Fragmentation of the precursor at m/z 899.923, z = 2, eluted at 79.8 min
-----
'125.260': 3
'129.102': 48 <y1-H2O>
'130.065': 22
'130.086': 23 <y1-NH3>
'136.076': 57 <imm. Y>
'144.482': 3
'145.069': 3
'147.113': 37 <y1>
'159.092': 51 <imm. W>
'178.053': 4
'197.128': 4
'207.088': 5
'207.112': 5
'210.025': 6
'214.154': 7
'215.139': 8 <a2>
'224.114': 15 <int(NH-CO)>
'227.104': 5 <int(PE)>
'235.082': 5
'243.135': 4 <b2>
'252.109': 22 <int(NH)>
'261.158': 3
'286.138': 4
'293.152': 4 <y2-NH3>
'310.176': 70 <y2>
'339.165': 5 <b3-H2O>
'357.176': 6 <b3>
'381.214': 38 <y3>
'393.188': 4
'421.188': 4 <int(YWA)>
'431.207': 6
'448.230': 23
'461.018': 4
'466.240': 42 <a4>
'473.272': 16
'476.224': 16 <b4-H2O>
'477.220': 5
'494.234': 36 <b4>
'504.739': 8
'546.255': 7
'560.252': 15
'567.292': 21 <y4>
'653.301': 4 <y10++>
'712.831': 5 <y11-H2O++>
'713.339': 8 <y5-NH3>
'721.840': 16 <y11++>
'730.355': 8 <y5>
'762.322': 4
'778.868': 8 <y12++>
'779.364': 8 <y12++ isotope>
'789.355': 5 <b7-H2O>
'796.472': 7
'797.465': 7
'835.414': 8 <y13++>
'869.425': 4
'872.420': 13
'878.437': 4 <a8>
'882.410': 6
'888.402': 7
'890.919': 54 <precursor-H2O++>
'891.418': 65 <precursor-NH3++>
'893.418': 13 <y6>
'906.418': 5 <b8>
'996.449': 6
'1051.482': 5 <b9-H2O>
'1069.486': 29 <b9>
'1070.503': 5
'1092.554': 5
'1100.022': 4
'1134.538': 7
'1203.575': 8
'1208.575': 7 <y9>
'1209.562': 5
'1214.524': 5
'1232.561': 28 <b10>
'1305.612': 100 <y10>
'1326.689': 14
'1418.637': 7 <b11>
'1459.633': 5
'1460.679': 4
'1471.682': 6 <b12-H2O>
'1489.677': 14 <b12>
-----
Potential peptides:
1) EINHPESVYYWAYK - near certain, 99%
Molecular formula: C86H115N19O24
Cleavages seen: 11 of 13
Taxon: Nematostella vectensis
Neutral mass: 1797.831 Da
Residues the ladder does not order: E6-V8

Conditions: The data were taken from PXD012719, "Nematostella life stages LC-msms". Organism(s): Nematostella vectensis. Peptides were generated by digestion with trypsin. Instrument: Q Exactive (fragmentation by HCD).